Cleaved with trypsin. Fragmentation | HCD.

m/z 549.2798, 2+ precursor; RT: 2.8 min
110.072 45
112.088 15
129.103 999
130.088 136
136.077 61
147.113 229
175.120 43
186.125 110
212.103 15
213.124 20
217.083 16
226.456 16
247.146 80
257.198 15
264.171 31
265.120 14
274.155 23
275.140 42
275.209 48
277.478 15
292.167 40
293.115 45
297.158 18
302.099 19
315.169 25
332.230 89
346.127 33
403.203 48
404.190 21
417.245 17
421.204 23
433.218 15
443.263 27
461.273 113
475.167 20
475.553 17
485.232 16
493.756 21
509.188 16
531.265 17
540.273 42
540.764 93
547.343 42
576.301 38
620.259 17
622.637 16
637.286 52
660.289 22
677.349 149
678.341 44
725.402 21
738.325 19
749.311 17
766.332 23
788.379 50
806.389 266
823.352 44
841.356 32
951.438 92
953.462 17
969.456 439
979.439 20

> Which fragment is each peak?
y1 147.11
y2 275.21
y3 332.23
y4 461.27
y5 576.30
y6 677.35
y7 806.39
y8 969.46
y8^2 485.23
b2 292.17
b5 637.29
b6 766.33
b7 823.35
b8 951.44
y1-18 129.10
y1-17 130.09
y2-18 257.20
y4-18 443.26
y7-18 788.38
b2-18 274.16
b2-17 275.14
b3-18 403.20
b5-17 620.26
a2 264.17
p-18^2 540.27
p-17^2 540.76
internal GK 186.13
internal TD 217.08
internal YE-28 265.12
internal YE 293.12
internal EGK-18 297.16
internal DEG 302.10
internal EGK 315.17
internal ETD 346.13
internal ETDE 475.17
internal YETD 509.19
Imm-Y 136.08

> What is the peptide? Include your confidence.
1. KYETDEGKK - confident

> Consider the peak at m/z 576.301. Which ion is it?
mz=576.301; ion=y5; description=the last 5 residues (DEGKK), charge 1+

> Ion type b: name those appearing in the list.
b2, b5, b6, b7 and b8.

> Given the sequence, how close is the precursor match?
Theory gives m/z 549.2773; the error is then +4.5 ppm.

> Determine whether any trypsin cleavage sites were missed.
Missed sites: 2, after K1 and K8.